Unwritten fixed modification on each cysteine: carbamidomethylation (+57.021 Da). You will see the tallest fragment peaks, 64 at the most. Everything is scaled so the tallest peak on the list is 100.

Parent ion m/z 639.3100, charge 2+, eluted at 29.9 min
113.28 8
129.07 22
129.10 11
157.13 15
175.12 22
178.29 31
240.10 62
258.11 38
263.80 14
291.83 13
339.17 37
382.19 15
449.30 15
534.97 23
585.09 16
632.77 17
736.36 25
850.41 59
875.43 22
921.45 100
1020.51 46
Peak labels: y1 at 175.12 | y6 at 736.36 | y7 at 850.41 | y8 at 921.45 | y9 at 1020.51 | b2 at 258.11 | b2-H2O at 240.10 | b3-H2O at 339.17
Best hit: EQVANS[Formyl]AFVER [85%]
Mods: formylation on S6
Chemical formula: C54H84N16O20
Calculated monoisotopic mass: 1276.6048 Da
Precursor mass error: +0.5 ppm
Matched intensity: 64%
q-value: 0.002
Observed mass: 1276.605 Da

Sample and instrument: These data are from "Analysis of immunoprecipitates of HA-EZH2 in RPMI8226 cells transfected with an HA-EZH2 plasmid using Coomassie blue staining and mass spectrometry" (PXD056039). organism=Homo sapiens. The proteins had been digested by trypsin. Which instrument and fragmentation? LTQ Orbitrap and HCD.